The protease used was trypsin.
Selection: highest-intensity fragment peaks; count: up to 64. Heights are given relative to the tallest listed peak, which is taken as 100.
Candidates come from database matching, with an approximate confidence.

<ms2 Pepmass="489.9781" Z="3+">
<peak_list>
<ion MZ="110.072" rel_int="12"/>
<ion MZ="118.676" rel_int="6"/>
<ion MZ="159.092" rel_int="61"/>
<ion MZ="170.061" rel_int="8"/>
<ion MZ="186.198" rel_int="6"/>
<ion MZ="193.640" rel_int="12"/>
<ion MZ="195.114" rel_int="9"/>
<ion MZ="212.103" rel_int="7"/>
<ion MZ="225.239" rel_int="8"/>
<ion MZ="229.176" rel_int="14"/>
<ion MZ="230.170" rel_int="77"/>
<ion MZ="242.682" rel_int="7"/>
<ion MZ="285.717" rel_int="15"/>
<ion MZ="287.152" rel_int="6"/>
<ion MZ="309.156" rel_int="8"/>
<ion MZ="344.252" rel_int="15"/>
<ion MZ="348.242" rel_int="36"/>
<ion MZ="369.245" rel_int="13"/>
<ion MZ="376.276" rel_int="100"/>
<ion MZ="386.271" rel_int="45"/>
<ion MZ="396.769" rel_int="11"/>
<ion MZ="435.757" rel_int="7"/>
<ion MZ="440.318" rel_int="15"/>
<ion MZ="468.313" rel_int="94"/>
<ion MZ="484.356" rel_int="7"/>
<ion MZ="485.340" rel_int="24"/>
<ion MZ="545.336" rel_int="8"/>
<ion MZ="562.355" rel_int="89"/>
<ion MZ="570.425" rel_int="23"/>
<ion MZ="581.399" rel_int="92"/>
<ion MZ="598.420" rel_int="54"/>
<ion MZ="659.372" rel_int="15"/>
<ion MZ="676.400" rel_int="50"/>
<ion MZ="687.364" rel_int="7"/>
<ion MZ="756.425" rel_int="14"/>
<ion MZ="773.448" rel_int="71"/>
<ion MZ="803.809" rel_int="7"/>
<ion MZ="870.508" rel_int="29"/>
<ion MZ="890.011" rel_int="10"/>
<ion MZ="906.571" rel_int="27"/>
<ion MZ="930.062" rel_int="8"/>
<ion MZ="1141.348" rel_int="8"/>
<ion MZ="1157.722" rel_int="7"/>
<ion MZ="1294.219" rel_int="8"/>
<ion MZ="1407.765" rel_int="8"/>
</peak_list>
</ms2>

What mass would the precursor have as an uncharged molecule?
1466.912 Da, the result of (m/z minus 1.00728) times 3.

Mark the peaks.
376.276: y1, 562.355: y2, 676.400: y3, 773.448: y4, 870.508: y5, 435.757: y5^2+, 386.271: b1, 193.640: b1^2+, 485.340: b2, 598.420: b3, 348.242: b4^2+, 396.769: b5^2+, 906.571: b6, 545.336: y2-NH3, 659.372: y3-NH3, 756.425: y4-NH3, 468.313: b2-NH3, 581.399: b3-NH3, 570.425: a3, 195.114: int PP, 212.103: int PN, 309.156: int PPN, 159.092: imm W, 230.170: tag ion

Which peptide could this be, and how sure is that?
1. [TMT6plex]-RVLPPNWK[TMT6plex] - 0.99

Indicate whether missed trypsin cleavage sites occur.
1; cleavage was missed after R1.

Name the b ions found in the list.
b1, b2, b3, b4, b5 and b6.

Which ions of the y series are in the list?
y1, y2, y3, y4 and y5.

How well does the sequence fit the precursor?
Compared with the calculated m/z (489.9782), the error amounts to -0.2 ppm.